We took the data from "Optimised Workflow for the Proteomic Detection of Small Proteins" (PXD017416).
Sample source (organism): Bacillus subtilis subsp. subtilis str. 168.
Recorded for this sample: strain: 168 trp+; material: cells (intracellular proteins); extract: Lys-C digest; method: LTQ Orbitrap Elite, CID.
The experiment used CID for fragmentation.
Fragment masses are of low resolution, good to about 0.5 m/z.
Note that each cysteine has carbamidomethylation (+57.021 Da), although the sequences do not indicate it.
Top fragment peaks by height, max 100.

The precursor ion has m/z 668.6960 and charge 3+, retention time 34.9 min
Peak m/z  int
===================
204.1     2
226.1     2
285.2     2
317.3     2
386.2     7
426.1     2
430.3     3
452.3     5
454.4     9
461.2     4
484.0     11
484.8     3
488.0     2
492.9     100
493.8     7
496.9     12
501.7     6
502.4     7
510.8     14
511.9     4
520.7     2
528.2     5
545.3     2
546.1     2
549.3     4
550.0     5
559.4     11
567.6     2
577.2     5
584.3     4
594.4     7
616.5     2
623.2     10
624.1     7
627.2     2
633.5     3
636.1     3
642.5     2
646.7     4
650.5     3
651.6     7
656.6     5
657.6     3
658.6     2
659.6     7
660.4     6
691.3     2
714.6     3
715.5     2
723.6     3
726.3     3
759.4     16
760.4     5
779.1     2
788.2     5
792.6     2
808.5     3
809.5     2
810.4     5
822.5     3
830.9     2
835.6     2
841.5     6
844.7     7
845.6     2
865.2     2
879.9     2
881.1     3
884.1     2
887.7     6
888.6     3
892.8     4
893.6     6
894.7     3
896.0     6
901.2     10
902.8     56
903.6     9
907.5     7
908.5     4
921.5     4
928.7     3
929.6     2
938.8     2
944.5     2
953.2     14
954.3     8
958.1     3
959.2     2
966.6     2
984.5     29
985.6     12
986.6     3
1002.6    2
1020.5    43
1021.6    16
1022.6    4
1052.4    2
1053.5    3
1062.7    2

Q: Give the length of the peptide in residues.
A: 19 residues long.

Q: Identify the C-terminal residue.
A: Lysine, written K.

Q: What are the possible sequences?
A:
1. VTGQTHGPELPQSIELIGK: 0.99

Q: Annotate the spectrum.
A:
y2: 204.1
b4: 386.2
y4: 430.3
b9++: 454.4
y9-H2O++: 484.0
y9++: 492.9
b10++: 510.8
y5: 559.4
b12++: 623.2
y7 or y14++: 759.4
b17++: 901.2
y17++: 902.8
b9: 907.5
b9 isotope: 908.5
y18++: 953.2
y9: 984.5
y9 isotope: 985.6
b10: 1020.5
b10 isotope: 1021.6

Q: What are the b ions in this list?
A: b4, b9, b10, b12 and b17.

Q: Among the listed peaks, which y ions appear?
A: y2, y4, y5, y9, y17 and y18.